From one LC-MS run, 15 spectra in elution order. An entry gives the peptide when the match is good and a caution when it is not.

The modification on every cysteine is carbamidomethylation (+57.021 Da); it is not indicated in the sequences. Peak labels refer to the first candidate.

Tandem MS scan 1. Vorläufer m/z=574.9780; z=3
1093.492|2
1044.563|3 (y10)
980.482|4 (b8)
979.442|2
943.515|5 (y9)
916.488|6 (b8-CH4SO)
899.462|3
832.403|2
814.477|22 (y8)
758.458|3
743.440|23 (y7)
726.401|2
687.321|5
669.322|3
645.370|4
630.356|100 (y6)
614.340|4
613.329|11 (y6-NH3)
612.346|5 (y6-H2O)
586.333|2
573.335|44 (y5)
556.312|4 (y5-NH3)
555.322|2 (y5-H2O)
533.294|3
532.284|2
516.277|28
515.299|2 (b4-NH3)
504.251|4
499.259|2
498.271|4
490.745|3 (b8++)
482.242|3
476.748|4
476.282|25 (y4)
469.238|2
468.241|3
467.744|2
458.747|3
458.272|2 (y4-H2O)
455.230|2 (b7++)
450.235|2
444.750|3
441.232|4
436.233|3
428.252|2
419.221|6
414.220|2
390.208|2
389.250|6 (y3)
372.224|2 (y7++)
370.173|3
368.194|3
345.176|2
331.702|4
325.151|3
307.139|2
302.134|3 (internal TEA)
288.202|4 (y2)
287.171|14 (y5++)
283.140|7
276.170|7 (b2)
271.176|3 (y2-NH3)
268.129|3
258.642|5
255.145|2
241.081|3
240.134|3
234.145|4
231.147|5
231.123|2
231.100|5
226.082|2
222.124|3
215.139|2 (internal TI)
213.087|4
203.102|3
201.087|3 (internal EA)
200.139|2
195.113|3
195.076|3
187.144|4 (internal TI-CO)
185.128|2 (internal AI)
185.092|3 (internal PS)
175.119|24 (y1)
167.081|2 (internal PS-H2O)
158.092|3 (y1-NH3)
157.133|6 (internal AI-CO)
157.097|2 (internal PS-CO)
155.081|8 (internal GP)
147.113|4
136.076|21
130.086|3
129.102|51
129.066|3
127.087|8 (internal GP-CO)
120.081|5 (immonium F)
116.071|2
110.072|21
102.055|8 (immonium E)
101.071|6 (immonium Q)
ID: KFKQM[Oxidation]TEAIGPSTIR, probability 0.99
Monoisotopic mass: 1721.9134 Da
Matched intensity: 57%
Residues whose order the peaks leave open: K1-F2, K3-M5

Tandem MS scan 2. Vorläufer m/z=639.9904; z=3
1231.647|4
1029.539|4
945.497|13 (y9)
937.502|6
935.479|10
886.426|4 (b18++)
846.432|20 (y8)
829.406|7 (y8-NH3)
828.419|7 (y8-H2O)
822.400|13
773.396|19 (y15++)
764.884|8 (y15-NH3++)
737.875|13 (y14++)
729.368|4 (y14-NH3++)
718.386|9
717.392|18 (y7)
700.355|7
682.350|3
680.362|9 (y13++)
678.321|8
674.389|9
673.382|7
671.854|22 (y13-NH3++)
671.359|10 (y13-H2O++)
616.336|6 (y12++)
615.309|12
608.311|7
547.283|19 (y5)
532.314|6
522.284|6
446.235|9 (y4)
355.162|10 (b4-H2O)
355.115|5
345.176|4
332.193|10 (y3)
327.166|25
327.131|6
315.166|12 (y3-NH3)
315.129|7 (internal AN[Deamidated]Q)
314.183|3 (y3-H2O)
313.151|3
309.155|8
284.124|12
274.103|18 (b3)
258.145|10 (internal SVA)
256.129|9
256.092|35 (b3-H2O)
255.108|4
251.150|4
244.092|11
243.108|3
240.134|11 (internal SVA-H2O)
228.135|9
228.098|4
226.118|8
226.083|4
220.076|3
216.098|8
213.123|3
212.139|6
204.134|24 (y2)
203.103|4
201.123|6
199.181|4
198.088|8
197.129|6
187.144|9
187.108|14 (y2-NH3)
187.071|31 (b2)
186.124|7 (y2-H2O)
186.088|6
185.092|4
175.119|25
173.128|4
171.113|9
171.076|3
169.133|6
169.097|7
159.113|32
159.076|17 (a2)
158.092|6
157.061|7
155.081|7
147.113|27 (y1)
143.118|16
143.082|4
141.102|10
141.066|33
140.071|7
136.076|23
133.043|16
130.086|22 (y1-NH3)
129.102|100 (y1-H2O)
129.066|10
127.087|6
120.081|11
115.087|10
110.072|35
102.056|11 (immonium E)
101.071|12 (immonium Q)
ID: ADSVAN[Deamidated]QGTKVEGITNQGK, probability 0.90; or ADSVANQ[Deamidated]GTKVEGITNQGK, probability 0.05
The peaks do not settle the modification site.
Monoisotopic mass: 1916.9439 Da
Matched intensity: 49%
Residues whose order the peaks leave open: A1-D2, G8-K10, G13-I14

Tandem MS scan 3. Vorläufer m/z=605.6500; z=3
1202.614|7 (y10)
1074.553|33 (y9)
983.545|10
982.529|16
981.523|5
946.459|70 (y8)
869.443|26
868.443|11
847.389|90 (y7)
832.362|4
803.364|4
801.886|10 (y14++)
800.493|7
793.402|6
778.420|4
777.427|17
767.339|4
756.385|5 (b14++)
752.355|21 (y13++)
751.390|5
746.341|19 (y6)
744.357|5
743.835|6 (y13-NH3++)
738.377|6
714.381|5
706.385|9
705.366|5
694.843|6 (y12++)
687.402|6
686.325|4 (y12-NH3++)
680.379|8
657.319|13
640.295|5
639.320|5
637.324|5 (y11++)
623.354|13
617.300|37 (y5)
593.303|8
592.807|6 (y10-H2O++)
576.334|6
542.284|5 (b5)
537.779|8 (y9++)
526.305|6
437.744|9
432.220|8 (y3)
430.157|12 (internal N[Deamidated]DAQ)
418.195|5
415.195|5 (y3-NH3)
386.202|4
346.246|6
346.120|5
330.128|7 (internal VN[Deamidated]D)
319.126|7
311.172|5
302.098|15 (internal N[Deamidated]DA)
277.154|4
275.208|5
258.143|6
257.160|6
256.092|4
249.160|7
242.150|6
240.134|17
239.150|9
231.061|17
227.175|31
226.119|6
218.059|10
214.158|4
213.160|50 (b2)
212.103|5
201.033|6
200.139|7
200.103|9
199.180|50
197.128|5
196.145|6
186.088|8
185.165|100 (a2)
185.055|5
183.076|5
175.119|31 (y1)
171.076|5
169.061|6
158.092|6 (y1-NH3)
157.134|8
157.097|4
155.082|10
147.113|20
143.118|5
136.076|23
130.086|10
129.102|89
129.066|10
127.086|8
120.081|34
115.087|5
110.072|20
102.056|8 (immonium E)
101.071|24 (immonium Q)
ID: VLVN[Deamidated]DAQKVTEGQQER, probability 0.90
Monoisotopic mass: 1813.9170 Da
Matched intensity: 44%
Residues whose order the peaks leave open: V1-L2, G12-Q13
Probably co-isolated: LLIYETEAKK [z=2] - y1 147.113, b2 227.175, y2 275.208, y3 346.246, y5 576.334, y7 868.443, y8 981.523

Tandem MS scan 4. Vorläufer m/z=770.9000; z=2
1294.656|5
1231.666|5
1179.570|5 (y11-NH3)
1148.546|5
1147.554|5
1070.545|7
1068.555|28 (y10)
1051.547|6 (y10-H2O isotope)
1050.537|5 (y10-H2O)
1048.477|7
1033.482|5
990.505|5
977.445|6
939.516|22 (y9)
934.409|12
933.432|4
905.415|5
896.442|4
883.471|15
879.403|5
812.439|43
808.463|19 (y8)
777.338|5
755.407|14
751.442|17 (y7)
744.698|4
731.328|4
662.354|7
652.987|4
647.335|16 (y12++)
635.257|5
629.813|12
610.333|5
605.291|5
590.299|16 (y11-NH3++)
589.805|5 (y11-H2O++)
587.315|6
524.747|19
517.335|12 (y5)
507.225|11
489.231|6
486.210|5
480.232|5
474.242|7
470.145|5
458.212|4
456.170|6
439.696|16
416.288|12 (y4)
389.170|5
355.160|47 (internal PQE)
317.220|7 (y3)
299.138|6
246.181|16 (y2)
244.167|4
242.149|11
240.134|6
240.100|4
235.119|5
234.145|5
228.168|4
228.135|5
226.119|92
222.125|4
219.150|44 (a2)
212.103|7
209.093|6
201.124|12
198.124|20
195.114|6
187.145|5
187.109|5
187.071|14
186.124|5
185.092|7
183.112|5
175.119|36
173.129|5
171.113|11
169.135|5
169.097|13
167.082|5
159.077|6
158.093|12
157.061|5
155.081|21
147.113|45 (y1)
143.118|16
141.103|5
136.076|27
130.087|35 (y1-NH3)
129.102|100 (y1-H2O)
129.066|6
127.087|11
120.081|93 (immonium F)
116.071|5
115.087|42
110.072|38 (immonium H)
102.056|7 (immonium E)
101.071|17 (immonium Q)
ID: FVPQEMGPHTVAVK via the M+1 peak, probability 0.90
Monoisotopic mass: 1538.7915 Da
Matched intensity: 44%
Residues whose order the peaks leave open: F1-V2, P3-Q4, P8-H9

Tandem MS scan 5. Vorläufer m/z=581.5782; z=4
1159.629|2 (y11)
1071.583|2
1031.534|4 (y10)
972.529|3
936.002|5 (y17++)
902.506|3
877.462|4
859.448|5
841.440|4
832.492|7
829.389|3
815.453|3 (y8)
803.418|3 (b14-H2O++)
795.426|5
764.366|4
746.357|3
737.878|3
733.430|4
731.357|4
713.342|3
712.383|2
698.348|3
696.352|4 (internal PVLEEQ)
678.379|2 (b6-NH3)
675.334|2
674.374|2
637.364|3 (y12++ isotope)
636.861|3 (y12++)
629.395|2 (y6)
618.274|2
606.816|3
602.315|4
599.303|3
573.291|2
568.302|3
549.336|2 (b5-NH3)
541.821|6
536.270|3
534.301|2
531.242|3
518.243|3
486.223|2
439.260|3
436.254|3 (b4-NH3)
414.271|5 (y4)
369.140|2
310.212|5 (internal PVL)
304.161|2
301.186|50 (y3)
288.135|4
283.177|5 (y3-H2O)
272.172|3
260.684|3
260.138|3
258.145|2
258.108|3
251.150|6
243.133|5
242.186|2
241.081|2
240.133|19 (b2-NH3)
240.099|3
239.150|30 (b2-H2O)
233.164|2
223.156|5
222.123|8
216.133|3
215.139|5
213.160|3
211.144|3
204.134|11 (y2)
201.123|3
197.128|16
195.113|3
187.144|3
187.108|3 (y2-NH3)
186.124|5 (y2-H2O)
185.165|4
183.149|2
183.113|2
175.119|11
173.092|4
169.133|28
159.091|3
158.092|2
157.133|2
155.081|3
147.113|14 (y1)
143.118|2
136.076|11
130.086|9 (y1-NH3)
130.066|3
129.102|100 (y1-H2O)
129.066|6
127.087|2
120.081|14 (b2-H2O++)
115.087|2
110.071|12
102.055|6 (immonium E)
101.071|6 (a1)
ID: QKPVLEEQVIKESDASKIPGK, probability 0.99
Monoisotopic mass: 2322.2795 Da
Matched intensity: 52%
Residues whose order the peaks leave open: Q1-V4, L5-V9, E12-S13, D14-A15, S16-K17

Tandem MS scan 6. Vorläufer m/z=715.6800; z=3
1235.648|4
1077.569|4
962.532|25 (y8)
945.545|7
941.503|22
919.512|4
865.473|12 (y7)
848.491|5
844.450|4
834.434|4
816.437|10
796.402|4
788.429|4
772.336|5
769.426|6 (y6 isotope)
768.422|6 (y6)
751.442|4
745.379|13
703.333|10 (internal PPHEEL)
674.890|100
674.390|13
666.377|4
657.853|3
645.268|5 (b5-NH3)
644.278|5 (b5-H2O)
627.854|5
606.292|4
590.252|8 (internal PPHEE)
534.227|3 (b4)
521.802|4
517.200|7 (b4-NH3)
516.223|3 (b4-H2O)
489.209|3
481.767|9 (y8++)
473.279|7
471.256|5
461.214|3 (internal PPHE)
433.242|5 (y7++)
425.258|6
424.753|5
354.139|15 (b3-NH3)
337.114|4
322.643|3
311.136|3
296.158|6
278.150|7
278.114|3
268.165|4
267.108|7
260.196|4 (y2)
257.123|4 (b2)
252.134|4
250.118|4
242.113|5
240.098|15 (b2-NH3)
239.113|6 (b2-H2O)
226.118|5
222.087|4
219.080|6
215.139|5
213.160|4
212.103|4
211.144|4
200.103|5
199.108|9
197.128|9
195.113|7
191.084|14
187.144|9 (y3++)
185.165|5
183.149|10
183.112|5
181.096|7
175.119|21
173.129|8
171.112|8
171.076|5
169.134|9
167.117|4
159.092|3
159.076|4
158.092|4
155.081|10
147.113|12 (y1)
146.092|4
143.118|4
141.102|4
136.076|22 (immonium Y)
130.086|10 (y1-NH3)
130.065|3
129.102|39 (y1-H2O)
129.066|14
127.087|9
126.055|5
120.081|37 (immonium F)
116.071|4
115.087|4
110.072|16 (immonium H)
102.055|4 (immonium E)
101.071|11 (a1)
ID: QQNYQQ[Deamidated]ASSFPPHEELLK, probability 0.65; or QQNYQQASSFPPHEELLK via the M+1 peak, probability 0.20
Either deamidation, or the instrument picked a heavier isotope.

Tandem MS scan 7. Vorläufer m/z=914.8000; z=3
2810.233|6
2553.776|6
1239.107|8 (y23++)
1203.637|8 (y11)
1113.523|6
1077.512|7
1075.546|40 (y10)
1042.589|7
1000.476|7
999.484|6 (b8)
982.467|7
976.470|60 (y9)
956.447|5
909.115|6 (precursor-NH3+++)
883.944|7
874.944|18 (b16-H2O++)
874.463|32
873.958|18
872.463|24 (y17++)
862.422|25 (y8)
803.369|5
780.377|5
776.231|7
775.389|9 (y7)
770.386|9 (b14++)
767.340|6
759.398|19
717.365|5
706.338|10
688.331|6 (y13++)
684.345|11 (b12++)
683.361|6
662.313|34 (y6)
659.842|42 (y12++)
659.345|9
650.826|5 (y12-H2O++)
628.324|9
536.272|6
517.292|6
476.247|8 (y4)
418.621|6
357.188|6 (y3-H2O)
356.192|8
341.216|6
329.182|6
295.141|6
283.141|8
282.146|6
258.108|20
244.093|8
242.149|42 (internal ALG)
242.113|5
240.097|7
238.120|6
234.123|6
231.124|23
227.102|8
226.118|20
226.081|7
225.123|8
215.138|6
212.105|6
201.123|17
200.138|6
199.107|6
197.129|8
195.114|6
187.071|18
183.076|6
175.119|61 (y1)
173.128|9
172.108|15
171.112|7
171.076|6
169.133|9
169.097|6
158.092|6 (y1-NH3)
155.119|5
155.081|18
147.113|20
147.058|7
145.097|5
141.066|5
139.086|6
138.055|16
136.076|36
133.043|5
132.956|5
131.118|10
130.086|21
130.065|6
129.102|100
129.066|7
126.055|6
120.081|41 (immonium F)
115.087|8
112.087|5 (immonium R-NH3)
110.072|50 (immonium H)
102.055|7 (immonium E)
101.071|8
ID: KHEGFERDLAALGDKVNSLGETAER, probability 0.99
Monoisotopic mass: 2741.3733 Da
Matched intensity: 40%
Residues whose order the peaks leave open: K1-H2, E3-D8, L9-L12, G20-E21, T22-E24

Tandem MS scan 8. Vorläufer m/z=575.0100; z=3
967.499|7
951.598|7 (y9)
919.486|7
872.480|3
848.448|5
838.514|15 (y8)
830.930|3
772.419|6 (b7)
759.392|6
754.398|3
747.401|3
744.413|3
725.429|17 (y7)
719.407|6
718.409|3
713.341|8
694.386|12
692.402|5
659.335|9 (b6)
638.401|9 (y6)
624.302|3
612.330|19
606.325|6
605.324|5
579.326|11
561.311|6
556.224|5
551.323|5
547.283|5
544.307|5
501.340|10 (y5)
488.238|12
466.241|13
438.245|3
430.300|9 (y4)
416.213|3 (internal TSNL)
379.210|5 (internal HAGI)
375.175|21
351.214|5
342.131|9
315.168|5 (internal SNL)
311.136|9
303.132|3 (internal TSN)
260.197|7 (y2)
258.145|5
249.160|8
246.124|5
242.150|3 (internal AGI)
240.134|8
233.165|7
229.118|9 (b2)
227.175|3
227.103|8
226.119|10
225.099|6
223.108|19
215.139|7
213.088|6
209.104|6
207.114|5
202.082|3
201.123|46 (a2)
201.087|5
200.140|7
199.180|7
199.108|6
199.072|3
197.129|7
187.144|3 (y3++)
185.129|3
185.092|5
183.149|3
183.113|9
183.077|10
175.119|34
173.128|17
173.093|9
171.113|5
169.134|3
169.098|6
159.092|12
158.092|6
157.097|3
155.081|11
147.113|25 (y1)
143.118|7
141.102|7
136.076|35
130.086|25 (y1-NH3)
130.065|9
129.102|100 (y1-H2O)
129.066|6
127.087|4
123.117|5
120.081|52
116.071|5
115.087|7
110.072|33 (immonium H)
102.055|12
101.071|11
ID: DLKTSNLLLSHAGILK, probability 0.99
Monoisotopic mass: 1722.0040 Da
Matched intensity: 35%
Residues whose order the peaks leave open: D1-L2, K3-N6

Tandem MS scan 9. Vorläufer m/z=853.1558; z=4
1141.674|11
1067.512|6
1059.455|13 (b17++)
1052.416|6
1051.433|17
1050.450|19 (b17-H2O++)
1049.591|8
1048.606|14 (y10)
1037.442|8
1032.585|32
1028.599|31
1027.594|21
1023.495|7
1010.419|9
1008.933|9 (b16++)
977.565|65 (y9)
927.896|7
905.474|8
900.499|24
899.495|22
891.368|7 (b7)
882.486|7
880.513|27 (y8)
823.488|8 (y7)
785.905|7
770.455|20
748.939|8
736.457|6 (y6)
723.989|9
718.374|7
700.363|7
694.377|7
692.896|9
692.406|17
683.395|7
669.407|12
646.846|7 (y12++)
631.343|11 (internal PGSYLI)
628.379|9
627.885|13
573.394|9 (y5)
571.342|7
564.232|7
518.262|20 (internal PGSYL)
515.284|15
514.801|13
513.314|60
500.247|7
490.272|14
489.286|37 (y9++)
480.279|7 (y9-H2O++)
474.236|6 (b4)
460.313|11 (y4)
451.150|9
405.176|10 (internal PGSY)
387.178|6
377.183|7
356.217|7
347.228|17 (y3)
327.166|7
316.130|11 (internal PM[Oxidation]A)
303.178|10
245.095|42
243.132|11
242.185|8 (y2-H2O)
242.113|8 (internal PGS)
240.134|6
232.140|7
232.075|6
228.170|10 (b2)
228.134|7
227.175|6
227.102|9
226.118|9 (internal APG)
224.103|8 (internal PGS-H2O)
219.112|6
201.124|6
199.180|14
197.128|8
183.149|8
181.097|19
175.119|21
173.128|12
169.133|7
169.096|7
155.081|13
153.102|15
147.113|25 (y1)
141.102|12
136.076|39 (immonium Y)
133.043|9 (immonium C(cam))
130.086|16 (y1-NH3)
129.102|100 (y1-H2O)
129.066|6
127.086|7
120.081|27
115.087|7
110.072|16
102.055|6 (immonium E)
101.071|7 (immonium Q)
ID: VKMDCQECPEGYRVTYTPM[Oxidation]APGSYLISIK, probability 0.99
Monoisotopic mass: 3408.5862 Da
Matched intensity: 40%
Residues whose order the peaks leave open: V1-K2, M3-D4, C5-E7, C8-Y16, P18-M19, S27-I28

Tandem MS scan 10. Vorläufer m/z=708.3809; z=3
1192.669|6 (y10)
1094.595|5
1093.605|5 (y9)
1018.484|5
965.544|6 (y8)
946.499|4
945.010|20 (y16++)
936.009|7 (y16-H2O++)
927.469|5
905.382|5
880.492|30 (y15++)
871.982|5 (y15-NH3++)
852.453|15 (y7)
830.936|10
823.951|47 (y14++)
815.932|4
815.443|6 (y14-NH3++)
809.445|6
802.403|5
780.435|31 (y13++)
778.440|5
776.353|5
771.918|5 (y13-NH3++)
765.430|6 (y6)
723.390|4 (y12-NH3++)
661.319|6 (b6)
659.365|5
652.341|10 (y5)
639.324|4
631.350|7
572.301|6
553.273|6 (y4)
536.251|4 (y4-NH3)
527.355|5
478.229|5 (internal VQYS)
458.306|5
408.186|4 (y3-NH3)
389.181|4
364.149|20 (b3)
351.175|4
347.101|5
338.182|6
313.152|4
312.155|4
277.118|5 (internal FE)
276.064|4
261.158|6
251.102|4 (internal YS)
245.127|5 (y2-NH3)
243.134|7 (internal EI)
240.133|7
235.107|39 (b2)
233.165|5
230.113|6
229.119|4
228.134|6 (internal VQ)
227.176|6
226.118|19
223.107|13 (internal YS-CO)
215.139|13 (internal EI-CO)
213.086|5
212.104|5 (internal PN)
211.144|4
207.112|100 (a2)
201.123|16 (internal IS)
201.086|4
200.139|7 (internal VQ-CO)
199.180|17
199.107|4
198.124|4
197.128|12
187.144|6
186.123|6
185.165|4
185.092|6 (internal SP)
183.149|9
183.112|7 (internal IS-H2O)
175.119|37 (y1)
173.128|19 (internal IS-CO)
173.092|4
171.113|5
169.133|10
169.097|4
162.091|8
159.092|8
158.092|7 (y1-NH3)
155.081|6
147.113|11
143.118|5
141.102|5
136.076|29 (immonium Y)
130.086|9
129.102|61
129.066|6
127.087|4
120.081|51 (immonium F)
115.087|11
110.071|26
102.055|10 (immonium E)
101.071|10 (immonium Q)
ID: SFEISPNRVQISLVQYSR, probability 0.99
Monoisotopic mass: 2122.1171 Da
Matched intensity: 60%
Residues whose order the peaks leave open: S1-F2, N7-R8, Q15-S17

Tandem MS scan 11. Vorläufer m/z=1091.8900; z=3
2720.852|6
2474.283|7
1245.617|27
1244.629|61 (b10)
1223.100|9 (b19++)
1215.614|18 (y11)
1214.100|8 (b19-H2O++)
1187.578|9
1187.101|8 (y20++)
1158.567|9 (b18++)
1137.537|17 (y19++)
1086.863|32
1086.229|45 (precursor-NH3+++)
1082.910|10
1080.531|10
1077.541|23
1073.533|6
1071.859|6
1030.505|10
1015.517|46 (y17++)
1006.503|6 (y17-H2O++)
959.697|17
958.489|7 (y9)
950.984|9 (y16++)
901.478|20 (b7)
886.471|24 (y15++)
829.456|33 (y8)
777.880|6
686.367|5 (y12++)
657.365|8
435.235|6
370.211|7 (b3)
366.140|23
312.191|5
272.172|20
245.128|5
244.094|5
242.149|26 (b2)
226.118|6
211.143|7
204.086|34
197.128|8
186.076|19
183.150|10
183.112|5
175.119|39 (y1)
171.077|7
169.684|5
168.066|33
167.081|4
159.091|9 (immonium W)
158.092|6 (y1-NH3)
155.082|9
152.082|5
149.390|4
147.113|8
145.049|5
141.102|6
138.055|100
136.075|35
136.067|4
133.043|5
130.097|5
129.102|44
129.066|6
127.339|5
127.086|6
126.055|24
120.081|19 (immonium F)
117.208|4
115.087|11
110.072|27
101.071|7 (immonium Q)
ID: LQQLFRDVEDEETWIREKEPIAASTNR, probability 0.90
Monoisotopic mass: 3272.6426 Da
Matched intensity: 39%
Residues whose order the peaks leave open: L1-Q2, L4-D7, E9-D10, T13-I15, E17-K18, P20-N26

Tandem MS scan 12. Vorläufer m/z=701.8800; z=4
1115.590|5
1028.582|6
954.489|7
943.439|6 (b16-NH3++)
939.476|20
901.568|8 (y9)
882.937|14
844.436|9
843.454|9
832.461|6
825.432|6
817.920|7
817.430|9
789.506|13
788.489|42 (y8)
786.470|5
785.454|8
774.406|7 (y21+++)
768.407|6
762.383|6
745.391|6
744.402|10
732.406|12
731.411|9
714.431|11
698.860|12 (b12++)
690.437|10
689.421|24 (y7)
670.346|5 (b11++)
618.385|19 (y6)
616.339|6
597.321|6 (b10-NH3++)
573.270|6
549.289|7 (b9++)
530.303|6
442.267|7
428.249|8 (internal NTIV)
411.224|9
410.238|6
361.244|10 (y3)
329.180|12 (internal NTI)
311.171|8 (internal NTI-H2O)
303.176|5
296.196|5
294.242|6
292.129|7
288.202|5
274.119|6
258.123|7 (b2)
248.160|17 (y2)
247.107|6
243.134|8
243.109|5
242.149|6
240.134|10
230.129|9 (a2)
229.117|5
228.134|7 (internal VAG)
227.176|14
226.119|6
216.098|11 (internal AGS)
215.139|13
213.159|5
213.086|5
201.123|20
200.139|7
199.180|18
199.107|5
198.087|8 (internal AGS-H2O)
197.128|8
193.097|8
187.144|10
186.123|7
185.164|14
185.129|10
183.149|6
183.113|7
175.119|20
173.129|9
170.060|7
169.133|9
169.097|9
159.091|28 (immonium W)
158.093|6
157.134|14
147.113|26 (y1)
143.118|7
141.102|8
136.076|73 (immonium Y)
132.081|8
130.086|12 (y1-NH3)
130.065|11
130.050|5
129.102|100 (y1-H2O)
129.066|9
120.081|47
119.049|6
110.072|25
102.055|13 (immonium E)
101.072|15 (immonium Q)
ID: WAKPKELEDLEGYQNTIVAGSLITK via the M+1 peak, probability 0.90
Monoisotopic mass: 2802.4804 Da
Matched intensity: 43%
Residues whose order the peaks leave open: W1-A2, K3-P4, K5-D9, L10-E11, Y13-T16, G20-L22

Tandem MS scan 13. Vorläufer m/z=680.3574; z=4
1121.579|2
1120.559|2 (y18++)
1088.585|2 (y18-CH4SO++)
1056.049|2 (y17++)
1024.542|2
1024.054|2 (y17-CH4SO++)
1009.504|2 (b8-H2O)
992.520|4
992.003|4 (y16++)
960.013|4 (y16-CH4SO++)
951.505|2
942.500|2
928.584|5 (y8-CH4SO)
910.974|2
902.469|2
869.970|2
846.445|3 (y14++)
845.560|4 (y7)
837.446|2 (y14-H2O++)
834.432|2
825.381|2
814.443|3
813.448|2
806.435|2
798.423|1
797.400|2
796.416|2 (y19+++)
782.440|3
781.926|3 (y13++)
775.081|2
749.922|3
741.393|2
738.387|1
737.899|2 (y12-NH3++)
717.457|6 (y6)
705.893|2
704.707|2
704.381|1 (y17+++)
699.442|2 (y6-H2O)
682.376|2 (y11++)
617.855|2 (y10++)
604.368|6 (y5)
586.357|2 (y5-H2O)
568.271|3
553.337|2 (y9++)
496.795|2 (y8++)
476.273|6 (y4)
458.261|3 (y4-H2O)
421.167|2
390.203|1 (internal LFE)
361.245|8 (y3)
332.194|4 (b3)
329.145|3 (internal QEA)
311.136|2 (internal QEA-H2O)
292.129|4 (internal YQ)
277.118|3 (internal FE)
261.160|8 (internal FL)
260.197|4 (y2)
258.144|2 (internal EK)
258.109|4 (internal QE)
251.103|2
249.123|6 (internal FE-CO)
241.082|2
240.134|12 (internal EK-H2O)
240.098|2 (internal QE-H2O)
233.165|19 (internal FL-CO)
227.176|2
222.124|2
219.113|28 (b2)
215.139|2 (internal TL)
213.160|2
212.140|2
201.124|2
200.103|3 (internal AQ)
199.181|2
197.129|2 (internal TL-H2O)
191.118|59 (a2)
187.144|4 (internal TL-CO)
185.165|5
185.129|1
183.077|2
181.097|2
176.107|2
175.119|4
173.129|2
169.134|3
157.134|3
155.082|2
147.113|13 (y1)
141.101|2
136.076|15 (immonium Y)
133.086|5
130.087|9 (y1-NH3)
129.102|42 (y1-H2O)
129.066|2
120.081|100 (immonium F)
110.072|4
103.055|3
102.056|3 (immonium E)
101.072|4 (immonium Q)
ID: AFLFEKYQEAQEEIM[Oxidation]KLKDTLK, probability 0.99
Monoisotopic mass: 2717.3986 Da
Matched intensity: 80%
Residues whose order the peaks leave open: A1-F2, Y7-Q8, A10-Q11

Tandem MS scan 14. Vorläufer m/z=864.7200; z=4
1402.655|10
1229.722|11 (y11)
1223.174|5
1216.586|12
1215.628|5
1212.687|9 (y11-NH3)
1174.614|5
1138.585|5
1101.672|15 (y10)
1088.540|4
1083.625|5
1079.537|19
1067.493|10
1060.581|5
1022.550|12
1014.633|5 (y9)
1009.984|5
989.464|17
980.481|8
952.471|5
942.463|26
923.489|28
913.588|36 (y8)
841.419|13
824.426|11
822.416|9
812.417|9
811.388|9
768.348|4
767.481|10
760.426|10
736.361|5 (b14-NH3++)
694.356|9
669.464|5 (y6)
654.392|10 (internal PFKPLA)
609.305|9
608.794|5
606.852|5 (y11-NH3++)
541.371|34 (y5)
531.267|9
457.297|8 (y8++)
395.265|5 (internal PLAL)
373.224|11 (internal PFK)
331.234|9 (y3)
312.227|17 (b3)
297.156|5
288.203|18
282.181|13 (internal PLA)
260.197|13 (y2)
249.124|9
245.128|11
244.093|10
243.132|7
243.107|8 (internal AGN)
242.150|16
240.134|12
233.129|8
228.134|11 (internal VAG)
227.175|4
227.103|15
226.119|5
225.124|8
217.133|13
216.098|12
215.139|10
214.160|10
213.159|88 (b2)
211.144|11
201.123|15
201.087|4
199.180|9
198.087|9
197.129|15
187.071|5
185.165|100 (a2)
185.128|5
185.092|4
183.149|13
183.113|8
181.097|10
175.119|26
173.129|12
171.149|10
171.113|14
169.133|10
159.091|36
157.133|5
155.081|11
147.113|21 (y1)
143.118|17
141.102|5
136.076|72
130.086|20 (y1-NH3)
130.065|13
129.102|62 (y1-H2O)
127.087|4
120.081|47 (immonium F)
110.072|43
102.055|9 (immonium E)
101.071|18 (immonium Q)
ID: IVVAGNNEDVSFSRPADLDLIQSTPFKPLALK via the M+1 peak, probability 0.75; or IVVAGN[Deamidated]NEDVSFSRPADLDLIQSTPFKPLALK, probability 0.05; or IVVAGNN[Deamidated]EDVSFSRPADLDLIQSTPFKPLALK, probability 0.05

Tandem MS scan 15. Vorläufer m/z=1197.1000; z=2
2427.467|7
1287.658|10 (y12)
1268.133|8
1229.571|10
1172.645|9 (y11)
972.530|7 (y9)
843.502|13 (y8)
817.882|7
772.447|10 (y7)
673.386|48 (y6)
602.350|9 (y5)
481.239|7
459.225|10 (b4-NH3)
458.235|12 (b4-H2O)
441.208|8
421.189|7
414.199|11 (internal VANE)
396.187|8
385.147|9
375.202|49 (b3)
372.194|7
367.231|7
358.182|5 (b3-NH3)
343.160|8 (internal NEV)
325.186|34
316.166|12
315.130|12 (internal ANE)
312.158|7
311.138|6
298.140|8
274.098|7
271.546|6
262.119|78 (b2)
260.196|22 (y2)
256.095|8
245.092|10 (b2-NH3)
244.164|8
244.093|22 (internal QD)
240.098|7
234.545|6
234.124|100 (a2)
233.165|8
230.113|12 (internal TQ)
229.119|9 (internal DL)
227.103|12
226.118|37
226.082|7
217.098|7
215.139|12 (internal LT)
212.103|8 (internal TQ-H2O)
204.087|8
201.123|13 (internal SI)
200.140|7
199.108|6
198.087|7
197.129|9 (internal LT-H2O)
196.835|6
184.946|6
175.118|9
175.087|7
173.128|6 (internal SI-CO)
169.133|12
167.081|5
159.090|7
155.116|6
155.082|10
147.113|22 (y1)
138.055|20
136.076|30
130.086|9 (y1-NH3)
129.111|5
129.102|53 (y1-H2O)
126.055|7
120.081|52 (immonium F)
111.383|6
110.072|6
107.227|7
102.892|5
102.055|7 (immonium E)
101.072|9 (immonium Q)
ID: NFLTQDSADLDSIEAVANEVLK via the M+1 peak, probability 0.90
Monoisotopic mass: 2391.1805 Da
Matched intensity: 60%
Residues whose order the peaks leave open: N1-F2, T4-L10, S12-I13, N18-V20

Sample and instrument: The sample derives from Homo sapiens. Conditions of this sample: material: fibroblast cells; treatment: interleukin 1-beta; extract: nuclear protein fraction; method: data-dependent LC-MS/MS, Q Exactive, label-free. The protease used was trypsin. Fragmentation was done with HCD.